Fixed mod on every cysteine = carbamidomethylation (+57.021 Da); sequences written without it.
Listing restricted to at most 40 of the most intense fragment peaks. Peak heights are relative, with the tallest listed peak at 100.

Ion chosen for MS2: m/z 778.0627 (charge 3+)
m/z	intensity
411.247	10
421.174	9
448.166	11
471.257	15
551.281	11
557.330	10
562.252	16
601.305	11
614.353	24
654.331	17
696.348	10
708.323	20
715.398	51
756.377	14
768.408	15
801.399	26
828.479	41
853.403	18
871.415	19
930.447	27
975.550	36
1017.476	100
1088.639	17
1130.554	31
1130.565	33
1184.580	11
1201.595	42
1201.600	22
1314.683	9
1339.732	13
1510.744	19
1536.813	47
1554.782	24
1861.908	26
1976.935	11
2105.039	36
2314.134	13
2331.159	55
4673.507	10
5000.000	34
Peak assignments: 411.247 -> y3+, 654.331 -> y5+, 801.399 -> y6+, 930.447 -> y7+, 1017.476 -> y8+, 1130.554 -> y9+, 1201.595 -> y10+, 601.305 -> y10++, 1314.683 -> y11+, 1861.908 -> y16+, 1976.935 -> y17+, 2105.039 -> y18+, 471.257 -> b4+, 871.415 -> b8+, 551.281 -> b5-NH3+, 853.403 -> b8-H2O+
Best candidate: NLKDPESSFLALSEFNEHVR - high, 99%
Modified residues: none
Monoisotopic mass: 2331.1495 Da
Precursor mass error: +7.2 ppm
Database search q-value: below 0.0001
Measured neutral mass: 2331.166 Da
Order taken from the database: N1-L2, P5-S8, N16-E17, H18-R20

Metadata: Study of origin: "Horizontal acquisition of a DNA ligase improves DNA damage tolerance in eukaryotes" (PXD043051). The sample analysed here came from Adineta vaga. Recorded for this sample: material: whole animal soluble protein extract. Protease: trypsin. Instrument | timsTOF Pro.